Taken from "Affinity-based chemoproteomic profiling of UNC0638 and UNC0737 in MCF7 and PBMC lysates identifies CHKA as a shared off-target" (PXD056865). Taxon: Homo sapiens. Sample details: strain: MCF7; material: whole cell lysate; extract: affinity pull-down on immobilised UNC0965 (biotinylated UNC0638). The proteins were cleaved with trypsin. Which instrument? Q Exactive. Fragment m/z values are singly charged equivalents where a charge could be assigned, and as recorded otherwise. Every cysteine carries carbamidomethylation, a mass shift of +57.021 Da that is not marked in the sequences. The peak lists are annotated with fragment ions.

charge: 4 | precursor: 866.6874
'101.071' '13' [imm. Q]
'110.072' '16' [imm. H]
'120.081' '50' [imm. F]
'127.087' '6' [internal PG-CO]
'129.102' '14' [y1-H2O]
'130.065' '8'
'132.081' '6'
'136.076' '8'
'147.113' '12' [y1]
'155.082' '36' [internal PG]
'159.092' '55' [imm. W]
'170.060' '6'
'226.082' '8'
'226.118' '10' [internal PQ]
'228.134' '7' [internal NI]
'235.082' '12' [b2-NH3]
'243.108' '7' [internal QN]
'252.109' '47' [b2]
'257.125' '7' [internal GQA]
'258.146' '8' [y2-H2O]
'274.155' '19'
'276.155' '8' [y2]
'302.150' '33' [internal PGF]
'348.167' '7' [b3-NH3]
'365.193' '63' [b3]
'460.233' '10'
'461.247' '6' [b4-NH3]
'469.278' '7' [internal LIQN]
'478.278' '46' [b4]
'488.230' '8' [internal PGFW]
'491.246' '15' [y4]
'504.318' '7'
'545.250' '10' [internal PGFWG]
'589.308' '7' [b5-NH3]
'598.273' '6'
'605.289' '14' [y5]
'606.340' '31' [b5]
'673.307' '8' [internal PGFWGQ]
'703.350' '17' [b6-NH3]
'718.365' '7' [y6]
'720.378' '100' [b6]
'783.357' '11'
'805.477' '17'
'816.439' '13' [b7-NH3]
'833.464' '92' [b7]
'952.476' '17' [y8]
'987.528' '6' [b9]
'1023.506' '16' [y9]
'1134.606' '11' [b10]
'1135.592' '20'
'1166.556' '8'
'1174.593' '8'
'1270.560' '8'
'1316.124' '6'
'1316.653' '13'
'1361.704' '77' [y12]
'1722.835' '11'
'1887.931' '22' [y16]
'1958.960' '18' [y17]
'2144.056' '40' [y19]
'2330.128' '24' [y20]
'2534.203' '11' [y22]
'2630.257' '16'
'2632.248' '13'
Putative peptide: NHLIQNIPGFWGQAFQNHPQLASFLNSQEK
Assignment confidence: 99%
Mass error: -0.5 ppm; Share of listed intensity explained: 83%; Source protein: Testis-specific Y-encoded-like protein 5 (TSPYL5, Q86VY4); Protein positions: 242-271; Neutral mass: 3462.720 Da